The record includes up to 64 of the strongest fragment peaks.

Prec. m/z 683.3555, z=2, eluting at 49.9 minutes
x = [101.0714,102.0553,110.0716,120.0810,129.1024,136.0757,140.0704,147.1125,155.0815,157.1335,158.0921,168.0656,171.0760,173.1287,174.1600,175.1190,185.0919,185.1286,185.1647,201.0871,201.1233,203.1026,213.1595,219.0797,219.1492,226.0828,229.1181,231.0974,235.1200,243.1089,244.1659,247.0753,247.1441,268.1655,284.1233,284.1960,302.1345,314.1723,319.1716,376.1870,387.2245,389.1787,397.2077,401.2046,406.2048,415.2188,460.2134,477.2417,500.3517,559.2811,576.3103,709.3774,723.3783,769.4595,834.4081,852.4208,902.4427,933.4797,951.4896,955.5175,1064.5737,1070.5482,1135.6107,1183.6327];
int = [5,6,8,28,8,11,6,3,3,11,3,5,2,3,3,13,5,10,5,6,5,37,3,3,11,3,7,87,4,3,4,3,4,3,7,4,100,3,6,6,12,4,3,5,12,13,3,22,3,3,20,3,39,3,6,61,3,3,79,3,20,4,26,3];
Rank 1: TEAIVEFVASGSR [very high, 99%]
Elemental formula: C59H96N16O21; Calculated mass: 1364.6936 Da; Mass error: +2.1 ppm; Matched intensity: 86%; Bonds covered: 10 of 12; From protein: Staphylococcal nuclease domain-containing protein 1 (Tudor-SN, Q9W0S7); Species: Drosophila melanogaster; Stretches of unproven order: T1-E2, G11-S12
Matched peaks: 102.0553 [imm E], 120.0810 [imm F], 157.1335 [int(AI-CO)], 158.0921 [y1-NH3], 175.1190 [y1], 185.1286 [int(AI)], 185.1647 [int(IV-CO)], 201.0871 [int(EA)], 201.1233 [int(VE-CO)], 203.1026 [a2], 213.1595 [int(IV)], 219.1492 [int(FV-CO)], 229.1181 [int(VE)], 231.0974 [b2], 247.1441 [int(FV)], 284.1233 [b3-H2O], 284.1960 [int(AIV)], 302.1345 [b3], 314.1723 [int(EAI)], 319.1716 [y3], 376.1870 [int(VEF)], 387.2245 [a4], 389.1787 [y4-NH3], 397.2077 [b4-H2O], 406.2048 [y4], 415.2188 [b4], 460.2134 [y5-NH3], 477.2417 [y5], 559.2811 [y6-NH3], 576.3103 [y6], 723.3783 [y7], 834.4081 [y8-H2O], 852.4208 [y8], 933.4797 [y9-H2O], 951.4896 [y9], 1064.5737 [y10], 1135.6107 [y11]

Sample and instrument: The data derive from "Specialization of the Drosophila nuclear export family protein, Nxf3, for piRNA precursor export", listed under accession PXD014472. The sample is from Drosophila melanogaster. The study asks how piRNA precursors from dual-strand clusters in Drosophila ovaries are exported from the nucleus, and identifies Bootlegger and Nxf3 as required factors. Nxf3 was immunoprecipitated from wild-type ovaries and its co-purifying proteins were identified by mass spectrometry. Enzymatic digestion was performed using trypsin. Acquisition: HCD on Q Exactive HF.